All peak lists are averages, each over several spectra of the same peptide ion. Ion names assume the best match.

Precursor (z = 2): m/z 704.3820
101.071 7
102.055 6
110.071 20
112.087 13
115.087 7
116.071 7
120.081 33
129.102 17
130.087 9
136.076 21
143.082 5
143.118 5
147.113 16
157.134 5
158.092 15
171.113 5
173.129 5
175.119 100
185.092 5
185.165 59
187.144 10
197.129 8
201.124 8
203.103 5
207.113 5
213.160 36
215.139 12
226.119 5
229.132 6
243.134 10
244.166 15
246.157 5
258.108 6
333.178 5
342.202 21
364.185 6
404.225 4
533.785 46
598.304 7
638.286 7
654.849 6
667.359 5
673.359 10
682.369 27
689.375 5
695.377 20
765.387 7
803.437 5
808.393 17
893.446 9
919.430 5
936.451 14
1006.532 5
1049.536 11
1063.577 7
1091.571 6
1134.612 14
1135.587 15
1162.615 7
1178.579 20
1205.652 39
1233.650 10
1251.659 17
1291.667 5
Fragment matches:
- y1+ +R, 175.12
- y2+ +A, 246.16
- y4+ +SA, 404.23
- y9+, 803.44
- y12++ +E[+21.9819]LQ, 598.30
- y13++ +I, 654.85
- b2+ +VI, 213.16
- b3+ +E[+21.9819], 364.19
- b11+, 1091.57
- b12+ +A, 1162.62
- b13+ +A, 1233.65
- y1-NH3+, 158.09
- y2-NH3+, 229.13
- y12-NH3+, 1178.58
- y13-NH3+, 1291.67
- a2+, 185.17
- a11+, 1063.58
- a12+, 1134.61
- a13+, 1205.65
- parent-H2O++, 695.38
- immonium Q, 101.07
- immonium R-NH3, 112.09
Putative peptide: VIELQGIAGTSAAR with a sodium ion in place of a proton (+21.982 Da); the site is not settled
Conf.: high
Organism: Escherichia coli

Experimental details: The sample originates from Escherichia coli. The fragmentation method was HCD.